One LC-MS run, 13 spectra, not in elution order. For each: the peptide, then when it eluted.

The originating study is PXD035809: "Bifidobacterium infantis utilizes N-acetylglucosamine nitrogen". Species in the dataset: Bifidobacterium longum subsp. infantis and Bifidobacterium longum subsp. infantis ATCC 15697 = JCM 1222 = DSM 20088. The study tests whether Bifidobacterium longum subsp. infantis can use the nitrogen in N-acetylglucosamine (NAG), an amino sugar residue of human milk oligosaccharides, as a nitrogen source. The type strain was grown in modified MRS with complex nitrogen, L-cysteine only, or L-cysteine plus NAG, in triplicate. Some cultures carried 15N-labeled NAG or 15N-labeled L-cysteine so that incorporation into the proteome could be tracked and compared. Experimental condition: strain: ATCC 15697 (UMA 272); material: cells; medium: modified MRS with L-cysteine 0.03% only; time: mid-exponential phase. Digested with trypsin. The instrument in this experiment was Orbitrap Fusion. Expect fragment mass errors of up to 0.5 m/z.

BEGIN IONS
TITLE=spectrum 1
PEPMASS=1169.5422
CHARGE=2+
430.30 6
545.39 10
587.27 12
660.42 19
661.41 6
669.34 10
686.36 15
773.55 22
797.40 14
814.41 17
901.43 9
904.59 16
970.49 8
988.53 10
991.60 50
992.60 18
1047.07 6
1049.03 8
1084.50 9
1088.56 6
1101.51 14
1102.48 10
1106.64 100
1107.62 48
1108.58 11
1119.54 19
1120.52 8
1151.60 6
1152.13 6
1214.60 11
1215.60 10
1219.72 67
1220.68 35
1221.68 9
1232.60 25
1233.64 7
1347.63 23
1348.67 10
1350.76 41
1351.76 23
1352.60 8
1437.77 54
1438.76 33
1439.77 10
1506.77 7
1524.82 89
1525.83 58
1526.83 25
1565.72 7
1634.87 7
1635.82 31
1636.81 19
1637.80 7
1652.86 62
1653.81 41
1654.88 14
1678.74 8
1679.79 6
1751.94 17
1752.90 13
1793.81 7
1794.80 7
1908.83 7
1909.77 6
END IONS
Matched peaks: 430.30 = y4+ | 545.39 = y5+ | 660.42 = y6+ | 773.55 = y7+ | 904.59 = y8+ | 991.60 = y9+ | 1106.64 = y10+ | 1219.72 = y11+ | 1350.76 = y12+ | 1437.77 = y13+ | 1524.82 = y14+ | 1652.86 = y15+ | 1751.94 = y16+ | 587.27 = b5+ | 686.36 = b6+ | 814.41 = b7+ | 901.43 = b8+ | 988.53 = b9+ | 1119.54 = b10+ | 1232.60 = b11+ | 1347.63 = b12+ | 1565.72 = b14+ | 1678.74 = b15+ | 1793.81 = b16+ | 1908.83 = b17+ | 1088.56 = y10-H2O+ | 1506.77 = y14-H2O+ | 1634.87 = y15-H2O+ | 1635.82 = y15-NH3+ | 669.34 = b6-NH3+ | 797.40 = b7-NH3+ | 970.49 = b9-H2O+ | 1101.51 = b10-H2O+ | 1214.60 = b11-H2O+ | 661.41 = y6+ iso1 | 992.60 = y9+ iso1 | 1107.62 = y10+ iso1 | 1120.52 = b10+ iso1 | 1220.68 = y11+ iso1 | 1233.64 = b11+ iso1 | 1348.67 = b12+ iso1 | 1351.76 = y12+ iso1 | 1438.76 = y13+ iso1 | 1525.83 = y14+ iso1 | 1636.81 = y15-NH3+ iso1 | 1653.81 = y15+ iso1 | 1679.79 = b15+ iso1 | 1752.90 = y16+ iso1 | 1794.80 = b16+ iso1 | 1909.77 = b17+ iso1
Proposed sequence: LEDNDVQSSMIDSMIDDLAVK
Conf.: confident
tR = 41.5 min

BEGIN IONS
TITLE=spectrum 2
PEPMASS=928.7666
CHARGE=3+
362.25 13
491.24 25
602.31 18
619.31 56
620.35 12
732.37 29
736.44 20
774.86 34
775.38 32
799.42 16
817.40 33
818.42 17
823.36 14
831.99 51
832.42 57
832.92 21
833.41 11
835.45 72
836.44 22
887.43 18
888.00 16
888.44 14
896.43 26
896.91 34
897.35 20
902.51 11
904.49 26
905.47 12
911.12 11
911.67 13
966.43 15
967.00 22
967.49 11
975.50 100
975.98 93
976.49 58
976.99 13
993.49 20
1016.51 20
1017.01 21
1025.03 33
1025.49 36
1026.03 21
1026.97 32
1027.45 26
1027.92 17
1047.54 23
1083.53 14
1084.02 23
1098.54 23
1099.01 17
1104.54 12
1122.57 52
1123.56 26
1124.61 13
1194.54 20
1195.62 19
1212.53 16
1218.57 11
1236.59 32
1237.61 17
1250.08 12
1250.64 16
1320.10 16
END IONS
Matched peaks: 362.25 = y3+ | 491.24 = y4+ | 619.31 = y5+ | 732.37 = y6+ | 1047.54 = y9+ | 1194.54 = y10+ | 774.86 = y13++ | 831.99 = y14++ | 896.43 = y15++ | 975.50 = y17++ | 1025.03 = y18++ | 1098.54 = y19++ | 1250.08 = y22++ | 736.44 = b7+ | 835.45 = b8+ | 993.49 = b10+ | 1122.57 = b11+ | 1236.59 = b12+ | 1026.97 = b19++ | 1083.53 = b20++ | 1212.53 = b22++ | 602.31 = y5-NH3+ | 817.40 = b8-H2O+ | 904.49 = b9-H2O+ | 1104.54 = b11-H2O+ | 1218.57 = b12-H2O+ | 620.35 = y5+ iso1 | 818.42 = b8-H2O+ iso1 | 836.44 = b8+ iso1 | 905.47 = b9-H2O+ iso1 | 1123.56 = b11+ iso1 | 1237.61 = b12+ iso1
Proposed sequence: DGITTTFVSAENPQEFEDAIQENTK
Conf.: confident
tR = 37.6 min

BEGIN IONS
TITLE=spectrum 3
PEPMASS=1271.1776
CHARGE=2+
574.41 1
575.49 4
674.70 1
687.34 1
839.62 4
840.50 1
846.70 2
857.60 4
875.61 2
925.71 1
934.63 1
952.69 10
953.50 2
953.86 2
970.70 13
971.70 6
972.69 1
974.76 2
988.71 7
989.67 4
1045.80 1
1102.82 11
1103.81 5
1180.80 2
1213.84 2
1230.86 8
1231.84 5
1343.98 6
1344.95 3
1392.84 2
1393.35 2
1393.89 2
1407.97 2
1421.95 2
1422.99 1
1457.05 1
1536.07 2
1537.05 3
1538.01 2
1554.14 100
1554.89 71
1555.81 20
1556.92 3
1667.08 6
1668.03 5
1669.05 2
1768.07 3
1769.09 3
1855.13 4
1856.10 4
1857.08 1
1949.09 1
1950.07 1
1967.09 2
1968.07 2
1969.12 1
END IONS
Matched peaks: 575.49 = y6+ | 846.70 = y9+ | 974.76 = y10+ | 1045.80 = y11+ | 1102.82 = y12+ | 1230.86 = y13+ | 1343.98 = y14+ | 1554.14 = y16+ | 1667.08 = y17+ | 1768.07 = y18+ | 1855.13 = y19+ | 875.61 = b8+ | 988.71 = b9+ | 1213.84 = y13-NH3+ | 1536.07 = y16-H2O+ | 1537.05 = y16-NH3+ | 857.60 = b8-H2O+ | 970.70 = b9-H2O+ | 971.70 = b9-H2O+ iso1 | 989.67 = b9+ iso1 | 1103.81 = y12+ iso1 | 1231.84 = y13+ iso1 | 1344.95 = y14+ iso1 | 1538.01 = y16-NH3+ iso1 | 1668.03 = y17+ iso1 | 1856.10 = y19+ iso1
Proposed sequence: LETDDLSTIPLLQGAQTAVAGSNVK
Conf.: confident
tR = 37.6 min

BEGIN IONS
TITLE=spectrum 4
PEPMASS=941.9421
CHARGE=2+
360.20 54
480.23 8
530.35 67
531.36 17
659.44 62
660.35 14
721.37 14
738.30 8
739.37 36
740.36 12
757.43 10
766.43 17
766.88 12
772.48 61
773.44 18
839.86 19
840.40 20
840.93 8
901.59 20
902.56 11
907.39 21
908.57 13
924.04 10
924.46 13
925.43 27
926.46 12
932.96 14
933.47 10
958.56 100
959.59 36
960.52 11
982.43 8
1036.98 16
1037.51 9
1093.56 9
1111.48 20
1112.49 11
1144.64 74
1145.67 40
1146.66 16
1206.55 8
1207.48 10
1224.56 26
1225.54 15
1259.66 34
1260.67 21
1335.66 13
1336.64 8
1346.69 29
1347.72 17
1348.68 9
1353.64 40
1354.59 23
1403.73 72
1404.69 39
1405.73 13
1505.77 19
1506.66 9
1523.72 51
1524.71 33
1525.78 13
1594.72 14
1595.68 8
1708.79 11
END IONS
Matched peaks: 360.20 = y3+ | 530.35 = y5+ | 659.44 = y6+ | 772.48 = y7+ | 901.59 = y8+ | 958.56 = y9+ | 1144.64 = y10+ | 1259.66 = y11+ | 1346.69 = y12+ | 1403.73 = y13+ | 766.43 = y14++ | 839.86 = y15++ | 480.23 = b4+ | 739.37 = b7+ | 925.43 = b8+ | 982.43 = b9+ | 1111.48 = b10+ | 1224.56 = b11+ | 1353.64 = b12+ | 1523.72 = b14+ | 1594.72 = b15+ | 1708.79 = b16+ | 757.43 = y14-H2O++ | 721.37 = b7-H2O+ | 907.39 = b8-H2O+ | 1093.56 = b10-H2O+ | 1206.55 = b11-H2O+ | 1207.48 = b11-NH3+ | 1335.66 = b12-H2O+ | 1505.77 = b14-H2O+ | 932.96 = precursor-H2O++ | 531.36 = y5+ iso1 | 660.35 = y6+ iso1 | 740.36 = b7+ iso1 | 773.44 = y7+ iso1 | 902.56 = y8+ iso1 | 908.57 = b8-H2O+ iso1 | 926.46 = b8+ iso1 | 959.59 = y9+ iso1 | 1112.49 = b10+ iso1 | 1145.67 = y10+ iso1 | 1225.54 = b11+ iso1 | 1260.67 = y11+ iso1 | 1347.72 = y12+ iso1 | 1354.59 = b12+ iso1 | 1404.69 = y13+ iso1 | 1506.66 = b14-H2O+ iso1 | 1524.71 = b14+ iso1 | 1595.68 = b15+ iso1
Proposed sequence: FGFQGSDWGELEGIANR
Conf.: confident
tR = 36.9 min

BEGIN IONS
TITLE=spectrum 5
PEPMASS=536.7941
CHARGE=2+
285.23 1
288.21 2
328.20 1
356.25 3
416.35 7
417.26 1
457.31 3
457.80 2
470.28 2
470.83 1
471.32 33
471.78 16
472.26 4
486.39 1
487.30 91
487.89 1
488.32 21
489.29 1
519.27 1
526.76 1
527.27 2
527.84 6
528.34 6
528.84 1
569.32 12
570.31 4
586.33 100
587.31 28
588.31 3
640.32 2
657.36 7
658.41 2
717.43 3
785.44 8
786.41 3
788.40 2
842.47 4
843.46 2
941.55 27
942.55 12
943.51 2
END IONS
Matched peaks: 288.21 = y3+ | 416.35 = y4+ | 487.30 = y5+ | 717.43 = y7+ | 285.23 = b3+ | 356.25 = b4+ | 657.36 = b7+ | 785.44 = b8+ | 842.47 = b9+ | 941.55 = b10+ | 640.32 = b7-NH3+ | 569.32 = b6-NH3+ or y6-NH3+ | 586.33 = y6+ or b6+ | 527.84 = precursor-H2O++ | 417.26 = y4+ iso1 | 658.41 = b7+ iso1 | 786.41 = b8+ iso1 | 843.46 = b9+ iso1 | 942.55 = b10+ iso1
Proposed sequence: VANAMVAQGVL
Conf.: confident
tR = 31.0 min

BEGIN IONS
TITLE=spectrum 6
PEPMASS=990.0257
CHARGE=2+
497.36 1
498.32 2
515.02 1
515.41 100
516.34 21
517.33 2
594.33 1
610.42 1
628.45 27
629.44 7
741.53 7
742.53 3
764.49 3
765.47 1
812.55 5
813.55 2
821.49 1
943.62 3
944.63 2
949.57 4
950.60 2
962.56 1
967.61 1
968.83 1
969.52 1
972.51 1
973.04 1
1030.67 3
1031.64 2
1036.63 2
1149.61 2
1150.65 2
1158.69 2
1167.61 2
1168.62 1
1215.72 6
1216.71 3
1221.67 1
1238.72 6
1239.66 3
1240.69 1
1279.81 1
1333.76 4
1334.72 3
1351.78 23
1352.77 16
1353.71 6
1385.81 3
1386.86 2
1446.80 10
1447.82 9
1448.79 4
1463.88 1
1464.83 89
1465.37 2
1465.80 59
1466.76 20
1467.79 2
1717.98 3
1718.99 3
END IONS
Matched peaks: 515.41 = y5+ | 628.45 = y6+ | 741.53 = y7+ | 812.55 = y8+ | 943.62 = y9+ | 1030.67 = y10+ | 1158.69 = y11+ | 1215.72 = y12+ | 1385.81 = y14+ | 594.33 = b5+ | 764.49 = b7+ | 821.49 = b8+ | 949.57 = b9+ | 1036.63 = b10+ | 1167.61 = b11+ | 1238.72 = b12+ | 1351.78 = b13+ | 1464.83 = b14+ | 1717.98 = b17+ | 1149.61 = b11-H2O+ | 1221.67 = b12-NH3+ | 1333.76 = b13-H2O+ | 1446.80 = b14-H2O+ | 516.34 = y5+ iso1 | 629.44 = y6+ iso1 | 742.53 = y7+ iso1 | 765.47 = b7+ iso1 | 813.55 = y8+ iso1 | 944.63 = y9+ iso1 | 950.60 = b9+ iso1 | 1031.64 = y10+ iso1 | 1168.62 = b11+ iso1 | 1216.71 = y12+ iso1 | 1239.66 = b12+ iso1 | 1352.77 = b13+ iso1 | 1386.86 = y14+ iso1 | 1718.99 = b17+ iso1
Proposed sequence: DAFLFGLGQSMALIPGVSR
Conf.: confident
tR = 44.7 min

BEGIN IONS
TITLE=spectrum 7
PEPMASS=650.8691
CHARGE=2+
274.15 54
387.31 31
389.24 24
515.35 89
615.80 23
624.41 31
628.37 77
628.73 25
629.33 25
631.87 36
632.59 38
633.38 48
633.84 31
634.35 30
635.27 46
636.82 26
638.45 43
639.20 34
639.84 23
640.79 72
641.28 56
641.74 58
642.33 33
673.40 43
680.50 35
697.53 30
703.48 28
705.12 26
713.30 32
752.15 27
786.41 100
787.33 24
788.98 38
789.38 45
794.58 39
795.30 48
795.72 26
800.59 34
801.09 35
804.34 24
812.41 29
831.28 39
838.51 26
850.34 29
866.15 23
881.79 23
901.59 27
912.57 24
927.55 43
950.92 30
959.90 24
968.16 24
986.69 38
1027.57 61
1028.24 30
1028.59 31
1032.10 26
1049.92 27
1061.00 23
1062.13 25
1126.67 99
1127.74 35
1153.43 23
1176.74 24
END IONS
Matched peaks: 274.15 = y2+ | 387.31 = y3+ | 515.35 = y4+ | 628.37 = y5+ | 927.55 = y8+ | 1127.74 = y10+ | 673.40 = b6+ | 786.41 = b7+ | 1027.57 = b9+ | 1126.67 = b10+ | 838.51 = y7-H2O+ | 787.33 = b7+ iso1
Proposed sequence: [+42.0106]-MSIADLLQIVR
Conf.: confident
tR = 50.1 min

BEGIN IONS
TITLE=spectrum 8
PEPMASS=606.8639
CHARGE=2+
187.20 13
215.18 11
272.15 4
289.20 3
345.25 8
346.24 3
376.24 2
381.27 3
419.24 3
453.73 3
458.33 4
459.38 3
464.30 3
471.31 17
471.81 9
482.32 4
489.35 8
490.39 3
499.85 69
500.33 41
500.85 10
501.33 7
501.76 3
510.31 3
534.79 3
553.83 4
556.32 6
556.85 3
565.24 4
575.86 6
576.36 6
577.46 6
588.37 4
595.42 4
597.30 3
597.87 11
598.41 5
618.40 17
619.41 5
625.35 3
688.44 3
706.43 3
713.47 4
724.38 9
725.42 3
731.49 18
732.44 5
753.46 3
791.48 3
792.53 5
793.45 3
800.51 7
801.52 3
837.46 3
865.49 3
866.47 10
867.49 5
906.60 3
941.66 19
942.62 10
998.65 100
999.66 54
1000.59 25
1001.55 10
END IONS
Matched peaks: 289.20 = y3+ | 489.35 = y5+ | 618.40 = y6+ | 731.49 = y7+ | 941.66 = y9+ | 998.65 = y10+ | 499.85 = y10++ | 215.18 = b2+ | 482.32 = b5+ | 595.42 = b6+ | 724.38 = b7+ | 713.47 = y7-H2O+ | 464.30 = b5-H2O+ | 706.43 = b7-H2O+ | 906.60 = b9-H2O+ | 187.20 = a2+ | 471.31 = y5-H2O+ or y9++ | 597.87 = precursor-H2O++ | 490.39 = y5+ iso1 | 619.41 = y6+ iso1 | 725.42 = b7+ iso1 | 732.44 = y7+ iso1 | 942.62 = y9+ iso1 | 999.66 = y10+ iso1
Proposed sequence: TLGPILESIAAK
Conf.: confident
tR = 32.3 min

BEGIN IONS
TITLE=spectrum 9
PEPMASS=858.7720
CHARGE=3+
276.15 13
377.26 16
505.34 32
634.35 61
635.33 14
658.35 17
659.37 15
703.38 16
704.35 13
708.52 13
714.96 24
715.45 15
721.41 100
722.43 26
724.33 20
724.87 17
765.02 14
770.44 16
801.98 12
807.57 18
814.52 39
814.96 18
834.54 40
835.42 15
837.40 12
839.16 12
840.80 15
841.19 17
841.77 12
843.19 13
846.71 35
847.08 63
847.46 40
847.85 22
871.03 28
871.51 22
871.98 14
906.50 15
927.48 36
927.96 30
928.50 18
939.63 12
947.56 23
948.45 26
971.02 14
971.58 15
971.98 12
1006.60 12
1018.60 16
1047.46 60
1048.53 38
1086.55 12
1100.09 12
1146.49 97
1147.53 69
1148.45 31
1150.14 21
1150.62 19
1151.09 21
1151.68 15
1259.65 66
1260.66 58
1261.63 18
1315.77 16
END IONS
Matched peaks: 276.15 = y2+ | 377.26 = y3+ | 505.34 = y4+ | 634.35 = y5+ | 721.41 = y6+ | 834.54 = y7+ | 947.56 = y8+ | 1018.60 = y9+ | 1315.77 = y12+ | 658.35 = y12++ | 714.96 = y13++ | 948.45 = b8+ | 1047.46 = b9+ | 1146.49 = b10+ | 1259.65 = b11+ | 871.03 = b16++ | 927.48 = b17++ | 971.02 = b18++ | 1150.14 = b21++ | 703.38 = y6-H2O+ | 635.33 = y5+ iso1 | 835.42 = y7+ iso1 | 1048.53 = b9+ iso1 | 1147.53 = b10+ iso1 | 1260.66 = b11+ iso1
Proposed sequence: GPWDEYEAVVLPSLAILSEQTTR
Conf.: confident
tR = 46.7 min

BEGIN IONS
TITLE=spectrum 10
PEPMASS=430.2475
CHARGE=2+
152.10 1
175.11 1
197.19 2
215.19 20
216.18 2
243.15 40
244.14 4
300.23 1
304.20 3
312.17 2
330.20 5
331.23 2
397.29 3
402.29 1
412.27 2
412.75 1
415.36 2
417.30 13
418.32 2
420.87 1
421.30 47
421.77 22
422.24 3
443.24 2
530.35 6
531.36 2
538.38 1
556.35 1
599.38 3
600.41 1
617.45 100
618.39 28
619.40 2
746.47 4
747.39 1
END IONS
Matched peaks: 175.11 = y1+ | 304.20 = y2+ | 417.30 = y3+ | 530.35 = y4+ | 617.45 = y5+ | 746.47 = y6+ | 243.15 = b2+ | 330.20 = b3+ | 443.24 = b4+ | 556.35 = b5+ | 599.38 = y5-H2O+ | 312.17 = b3-H2O+ | 215.19 = a2+ | 421.30 = precursor-H2O++ | 418.32 = y3+ iso1 | 531.36 = y4+ iso1 | 618.39 = y5+ iso1 | 747.39 = y6+ iso1
Proposed sequence: LESIIER
Conf.: probable
Other candidates: LESLLER - unlikely
Leucine and isoleucine cannot be told apart here.
tR = 21.4 min

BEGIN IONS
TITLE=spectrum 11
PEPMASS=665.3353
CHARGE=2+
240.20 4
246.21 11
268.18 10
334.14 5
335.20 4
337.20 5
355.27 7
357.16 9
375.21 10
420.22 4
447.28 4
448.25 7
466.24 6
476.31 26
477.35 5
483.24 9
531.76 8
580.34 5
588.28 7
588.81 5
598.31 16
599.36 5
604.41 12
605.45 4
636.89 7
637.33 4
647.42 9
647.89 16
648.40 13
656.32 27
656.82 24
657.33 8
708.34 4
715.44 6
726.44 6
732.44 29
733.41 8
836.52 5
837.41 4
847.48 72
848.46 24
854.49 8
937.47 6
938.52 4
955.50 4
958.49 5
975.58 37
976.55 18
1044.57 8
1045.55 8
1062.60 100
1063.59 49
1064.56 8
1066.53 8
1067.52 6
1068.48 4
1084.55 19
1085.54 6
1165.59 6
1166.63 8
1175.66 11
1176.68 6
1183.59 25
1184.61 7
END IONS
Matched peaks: 246.21 = y2+ | 375.21 = y3+ | 476.31 = y4+ | 604.41 = y5+ | 732.44 = y6+ | 847.48 = y7+ | 975.58 = y8+ | 1062.60 = y9+ | 531.76 = y9++ | 1175.66 = y10+ | 636.89 = y11++ | 268.18 = b3+ | 355.27 = b4+ | 483.24 = b5+ | 598.31 = b6+ | 726.44 = b7+ | 854.49 = b8+ | 955.50 = b9+ | 1084.55 = b10+ | 1183.59 = b11+ | 357.16 = y3-H2O+ | 715.44 = y6-NH3+ | 958.49 = y8-NH3+ | 1044.57 = y9-H2O+ | 337.20 = b4-H2O+ | 466.24 = b5-NH3+ | 580.34 = b6-H2O+ | 708.34 = b7-H2O+ | 836.52 = b8-H2O+ | 937.47 = b9-H2O+ | 1066.53 = b10-H2O+ | 1165.59 = b11-H2O+ | 1166.63 = b11-NH3+ | 240.20 = a3+ | 656.32 = precursor-H2O++ | 477.35 = y4+ iso1 | 599.36 = b6+ iso1 | 605.45 = y5+ iso1 | 733.41 = y6+ iso1 | 848.46 = y7+ iso1 | 976.55 = y8+ iso1 | 1063.59 = y9+ iso1 | 1085.54 = b10+ iso1 | 1176.68 = y10+ iso1 | 1184.61 = b11+ iso1
Proposed sequence: GPLSQDQQTEVK
Conf.: confident
tR = 17.9 min

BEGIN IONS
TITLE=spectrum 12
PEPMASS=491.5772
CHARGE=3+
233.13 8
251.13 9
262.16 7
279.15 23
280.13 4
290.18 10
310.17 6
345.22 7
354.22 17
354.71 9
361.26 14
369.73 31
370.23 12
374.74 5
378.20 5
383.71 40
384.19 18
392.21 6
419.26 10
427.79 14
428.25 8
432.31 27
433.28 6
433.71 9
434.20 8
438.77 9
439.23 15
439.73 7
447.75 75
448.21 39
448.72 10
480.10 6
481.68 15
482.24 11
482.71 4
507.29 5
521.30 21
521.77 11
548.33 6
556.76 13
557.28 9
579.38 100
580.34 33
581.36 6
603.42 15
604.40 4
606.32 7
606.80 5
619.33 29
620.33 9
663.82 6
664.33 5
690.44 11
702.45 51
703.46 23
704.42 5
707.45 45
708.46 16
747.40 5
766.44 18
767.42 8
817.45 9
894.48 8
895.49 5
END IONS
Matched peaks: 262.16 = y2+ | 361.26 = y3+ | 432.31 = y4+ | 579.38 = y5+ | 290.18 = y5++ | 707.45 = y6+ | 354.22 = y6++ | 427.79 = y7++ | 419.26 = b3+ | 548.33 = b4+ | 619.33 = b5+ | 310.17 = b5++ | 766.44 = b6+ | 383.71 = b6++ | 894.48 = b7+ | 447.75 = b7++ | 521.30 = b8++ | 556.76 = b9++ | 606.32 = b10++ | 690.44 = y6-NH3+ | 345.22 = y6-H2O++ | 374.74 = b6-H2O++ | 438.77 = b7-H2O++ | 433.28 = y4+ iso1 | 580.34 = y5+ iso1 | 620.33 = b5+ iso1 | 708.46 = y6+ iso1 | 767.42 = b6+ iso1 | 895.49 = b7+ iso1
Proposed sequence: FRDEAFQFAVDK
Conf.: confident
tR = 27.1 min

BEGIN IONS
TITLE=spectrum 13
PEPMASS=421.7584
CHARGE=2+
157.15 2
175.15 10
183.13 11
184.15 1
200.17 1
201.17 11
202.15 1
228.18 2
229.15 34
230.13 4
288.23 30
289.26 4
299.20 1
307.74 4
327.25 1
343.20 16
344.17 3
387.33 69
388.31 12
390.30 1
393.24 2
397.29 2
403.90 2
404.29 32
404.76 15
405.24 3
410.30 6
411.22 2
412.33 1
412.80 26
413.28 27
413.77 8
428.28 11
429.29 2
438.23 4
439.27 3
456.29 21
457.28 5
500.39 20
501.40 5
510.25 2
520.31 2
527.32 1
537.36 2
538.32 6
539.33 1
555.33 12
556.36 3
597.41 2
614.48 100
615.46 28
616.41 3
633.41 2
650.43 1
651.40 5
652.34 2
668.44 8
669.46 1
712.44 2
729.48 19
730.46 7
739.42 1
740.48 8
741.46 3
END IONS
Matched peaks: 175.15 = y1+ | 288.23 = y2+ | 387.33 = y3+ | 500.39 = y4+ | 614.48 = y5+ | 307.74 = y5++ | 729.48 = y6+ | 229.15 = b2+ | 343.20 = b3+ | 456.29 = b4+ | 555.33 = b5+ | 668.44 = b6+ | 438.23 = b4-H2O+ | 537.36 = b5-H2O+ | 538.32 = b5-NH3+ | 651.40 = b6-NH3+ | 201.17 = a2+ | 428.28 = a4+ | 412.80 = precursor-H2O++ | 388.31 = y3+ iso1 | 457.28 = b4+ iso1 | 501.40 = y4+ iso1 | 539.33 = b5-NH3+ iso1 | 556.36 = b5+ iso1 | 615.46 = y5+ iso1 | 652.34 = b6-NH3+ iso1 | 669.46 = b6+ iso1 | 730.46 = y6+ iso1
Proposed sequence: LDNLVLR
Conf.: confident
tR = 24.5 min